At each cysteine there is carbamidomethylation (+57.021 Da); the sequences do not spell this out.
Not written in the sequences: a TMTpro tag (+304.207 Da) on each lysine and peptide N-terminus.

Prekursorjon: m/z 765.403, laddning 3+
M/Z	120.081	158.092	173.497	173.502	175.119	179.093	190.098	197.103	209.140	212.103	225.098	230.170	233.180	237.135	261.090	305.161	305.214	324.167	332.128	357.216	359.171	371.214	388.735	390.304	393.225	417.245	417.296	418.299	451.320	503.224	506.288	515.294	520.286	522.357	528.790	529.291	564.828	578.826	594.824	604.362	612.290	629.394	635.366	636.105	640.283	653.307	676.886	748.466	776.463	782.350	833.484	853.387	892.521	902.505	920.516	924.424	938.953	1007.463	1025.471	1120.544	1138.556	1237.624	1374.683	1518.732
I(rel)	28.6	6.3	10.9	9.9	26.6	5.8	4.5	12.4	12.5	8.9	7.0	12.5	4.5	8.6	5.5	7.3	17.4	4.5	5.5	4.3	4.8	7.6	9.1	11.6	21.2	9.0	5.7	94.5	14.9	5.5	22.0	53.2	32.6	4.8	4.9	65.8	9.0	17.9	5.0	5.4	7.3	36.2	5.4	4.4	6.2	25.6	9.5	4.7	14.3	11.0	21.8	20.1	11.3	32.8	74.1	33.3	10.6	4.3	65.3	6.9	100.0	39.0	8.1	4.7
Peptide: LPNFGSHVLTAAEMEAFR - near certain
Monoisotopic mass: 2293.1850 Da
Share of listed intensity explained: 82%
Bonds covered: 14 of 17
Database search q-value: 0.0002
Order taken from the database: P2-N3, M14-E15, A16-F17
Labelled peaks:
* 120.081 = imm F
* 158.092 = y_1-NH3+
* 175.119 = y_1+
* 197.103 = internal SH-CO
* 209.140 = internal HV-CO
* 212.103 = internal PN
* 225.098 = internal SH
* 237.135 = internal HV
* 261.090 = internal EM
* 305.161 = y_2-NH3+
* 305.214 = tag ion
* 324.167 = internal SHV
* 332.128 = internal AEM
* 357.216 = internal LTAA
* 359.171 = internal PNF
* 390.304 = a_1+
* 393.225 = y_3+
* 418.299 = b_1+
* 503.224 = internal PNFGS
* 520.286 = b_7-H2O++
* 529.291 = b_7++
* 578.826 = b_8++
* 629.394 = b_3+
* 635.366 = b_9++
* 640.283 = internal PNFGSH
* 653.307 = y_5+
* 676.886 = b_10-H2O++
* 748.466 = a_4+
* 776.463 = b_4+
* 782.350 = y_6+
* 833.484 = b_5+
* 853.387 = y_7+
* 892.521 = a_6+
* 902.505 = b_6-H2O+
* 920.516 = b_6+
* 924.424 = y_8+
* 938.953 = y_17++
* 1007.463 = y_9-H2O+
* 1025.471 = y_9+
* 1120.544 = y_10-H2O+
* 1138.556 = y_10+
* 1237.624 = y_11+
* 1374.683 = y_12+
* 1518.732 = y_14+

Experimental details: Sample species: Rattus norvegicus. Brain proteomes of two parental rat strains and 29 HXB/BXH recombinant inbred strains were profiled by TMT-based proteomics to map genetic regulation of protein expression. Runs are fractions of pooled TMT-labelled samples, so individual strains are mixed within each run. Experimental condition: material: whole brain. The peptides result from digestion with trypsin. Fragmentation: HCD; instrument: Orbitrap Fusion.